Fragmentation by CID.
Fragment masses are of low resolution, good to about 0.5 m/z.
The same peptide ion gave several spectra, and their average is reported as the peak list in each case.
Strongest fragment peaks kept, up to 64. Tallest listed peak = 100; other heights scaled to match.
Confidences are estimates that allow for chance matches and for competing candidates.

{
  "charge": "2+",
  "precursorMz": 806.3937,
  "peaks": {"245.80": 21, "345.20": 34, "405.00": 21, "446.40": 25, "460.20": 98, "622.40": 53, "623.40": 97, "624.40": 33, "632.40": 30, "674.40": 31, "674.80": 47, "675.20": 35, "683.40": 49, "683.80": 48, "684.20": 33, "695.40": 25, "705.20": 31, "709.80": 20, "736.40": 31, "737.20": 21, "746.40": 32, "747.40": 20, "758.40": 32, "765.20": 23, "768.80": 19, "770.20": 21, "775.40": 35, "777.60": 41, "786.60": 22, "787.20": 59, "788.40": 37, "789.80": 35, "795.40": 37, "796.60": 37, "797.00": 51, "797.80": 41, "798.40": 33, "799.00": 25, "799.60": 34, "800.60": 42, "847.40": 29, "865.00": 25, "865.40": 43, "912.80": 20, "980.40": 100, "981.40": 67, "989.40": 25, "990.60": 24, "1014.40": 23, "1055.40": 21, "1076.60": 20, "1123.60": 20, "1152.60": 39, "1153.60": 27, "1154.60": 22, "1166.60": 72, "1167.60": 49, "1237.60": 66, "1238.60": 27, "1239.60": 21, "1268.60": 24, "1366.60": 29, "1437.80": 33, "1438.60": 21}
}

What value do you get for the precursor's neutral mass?
By the relation M = (m/z − 1.00728) × 2, M is 1610.773 Da.

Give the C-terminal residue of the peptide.
Residue: arginine (R).

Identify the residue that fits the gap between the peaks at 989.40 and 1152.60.
Delta = 163.20; match: tyrosine (Y) (residue mass 163.06).

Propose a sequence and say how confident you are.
{"FVQAWDELYDVAR": "very strong, 99%"}

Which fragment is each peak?
y8 980.40 | y4 460.20 | y5 623.40 | y9 1166.60 | y8 13C 981.40 | y10 1237.60 | y11++ 683.40 | y9 13C 1167.60 | y7 865.40 | b9 1152.60 | y3 345.20 | y5 13C 624.40 | b12 1437.80 | y6 736.40 | b5 632.40 | y7-H2O 847.40 | b11 1366.60 | b9 13C 1153.60 | y10 13C 1238.60 | b8 989.40 | b4 446.40

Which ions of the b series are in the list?
b4, b5, b8, b9, b11 and b12.

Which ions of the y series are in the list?
y3, y4, y5, y6, y7, y8, y9, y10 and y11.